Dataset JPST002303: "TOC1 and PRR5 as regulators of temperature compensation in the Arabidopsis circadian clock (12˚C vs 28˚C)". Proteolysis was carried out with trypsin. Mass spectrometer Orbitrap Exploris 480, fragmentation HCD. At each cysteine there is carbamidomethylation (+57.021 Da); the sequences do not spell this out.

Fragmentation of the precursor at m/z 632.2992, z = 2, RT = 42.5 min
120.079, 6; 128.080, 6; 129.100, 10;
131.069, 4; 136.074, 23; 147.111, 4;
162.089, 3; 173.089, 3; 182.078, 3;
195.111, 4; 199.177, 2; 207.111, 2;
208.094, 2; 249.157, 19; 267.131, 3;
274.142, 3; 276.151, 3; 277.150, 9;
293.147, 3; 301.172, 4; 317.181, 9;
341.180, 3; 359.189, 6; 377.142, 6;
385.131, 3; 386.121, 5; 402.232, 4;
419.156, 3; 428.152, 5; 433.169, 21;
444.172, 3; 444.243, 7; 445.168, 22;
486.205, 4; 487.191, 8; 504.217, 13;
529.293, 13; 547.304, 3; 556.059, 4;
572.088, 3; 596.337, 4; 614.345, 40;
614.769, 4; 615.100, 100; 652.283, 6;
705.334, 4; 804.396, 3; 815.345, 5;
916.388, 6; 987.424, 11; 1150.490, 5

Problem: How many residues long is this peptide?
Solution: Residues: 11.

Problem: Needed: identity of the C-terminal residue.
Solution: K = lysine.

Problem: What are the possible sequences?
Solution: IYATYFGGDEK (secure, 99%)

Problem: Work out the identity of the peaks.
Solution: 147.111 y1; 276.151 y2; 652.283 y6; 815.345 y7; 916.388 y8; 987.424 y9; 1150.490 y10; 277.150 b2; 129.100 y1-H2O; 249.157 a2; 377.142 internal FGGD; 120.079 F immonium; 136.074 Y immonium

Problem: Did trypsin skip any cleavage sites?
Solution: No site was missed.

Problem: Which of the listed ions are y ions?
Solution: y1, y2, y6, y7, y8, y9 and y10.

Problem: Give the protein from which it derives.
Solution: Alanine--tRNA ligase (ALATS, P36428), residues 187 to 197 (not unique: other genes encoding it, 4).

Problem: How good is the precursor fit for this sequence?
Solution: The computed m/z is 632.2982; the error is therefore +1.5 ppm.